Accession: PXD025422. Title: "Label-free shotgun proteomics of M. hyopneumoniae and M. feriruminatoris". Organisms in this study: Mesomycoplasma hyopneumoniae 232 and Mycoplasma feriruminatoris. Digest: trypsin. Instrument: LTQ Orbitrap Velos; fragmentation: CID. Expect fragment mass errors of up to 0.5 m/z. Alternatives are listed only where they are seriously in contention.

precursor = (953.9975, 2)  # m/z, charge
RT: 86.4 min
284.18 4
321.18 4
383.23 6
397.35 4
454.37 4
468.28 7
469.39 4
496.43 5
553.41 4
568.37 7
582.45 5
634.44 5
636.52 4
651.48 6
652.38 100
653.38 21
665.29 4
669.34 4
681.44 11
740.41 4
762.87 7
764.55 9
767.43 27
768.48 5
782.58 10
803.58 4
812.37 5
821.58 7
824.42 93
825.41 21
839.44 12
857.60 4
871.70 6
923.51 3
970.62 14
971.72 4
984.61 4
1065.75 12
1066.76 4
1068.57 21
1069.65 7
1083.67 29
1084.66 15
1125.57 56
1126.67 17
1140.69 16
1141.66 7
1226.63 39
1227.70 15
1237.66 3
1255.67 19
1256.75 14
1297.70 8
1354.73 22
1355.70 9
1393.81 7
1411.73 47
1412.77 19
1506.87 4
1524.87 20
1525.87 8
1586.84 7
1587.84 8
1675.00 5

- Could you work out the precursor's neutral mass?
  Evaluating 2 × (m/z − 1.00728) gives 1905.980 Da.

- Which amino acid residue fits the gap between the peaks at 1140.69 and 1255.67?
  The difference is 114.98, which corresponds to aspartate (D), residue mass 115.03.

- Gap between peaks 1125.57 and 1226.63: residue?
  Measured gap 101.06 versus residue mass 101.05: a match to threonine (T).

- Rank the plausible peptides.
  VLAVIGGATGMIGDPSFSSK
P(correct): 99%

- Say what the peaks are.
  321.18 (y3), 468.28 (y4), 652.38 (y6), 767.43 (y7), 824.42 (y8), 1068.57 (y10), 1125.57 (y11), 1226.63 (y12), 1297.70 (y13), 1354.73 (y14), 1411.73 (y15), 1524.87 (y16), 762.87 (y16++), 812.37 (y17++), 284.18 (b3), 383.23 (b4), 496.43 (b5), 553.41 (b6), 681.44 (b8), 782.58 (b9), 970.62 (b11), 1083.67 (b12), 1140.69 (b13), 1255.67 (b14), 1586.84 (b17), 634.44 (y6-H2O), 1393.81 (y15-H2O), 1506.87 (y16-H2O), 803.58 (y17-H2O++), 764.55 (b9-H2O), 821.58 (b10-H2O), 1065.75 (b12-H2O), 1237.66 (b14-H2O), 582.45 (a7), 653.38 (y6 isotope), 768.48 (y7 isotope), 825.41 (y8 isotope), 971.72 (b11 isotope), 1066.76 (b12-H2O isotope), 1069.65 (y10 isotope), 1084.66 (b12 isotope), 1126.67 (y11 isotope), 1141.66 (b13 isotope), 1227.70 (y12 isotope), 1256.75 (b14 isotope), 1355.70 (y14 isotope), 1412.77 (y15 isotope), 1525.87 (y16 isotope), 1587.84 (b17 isotope)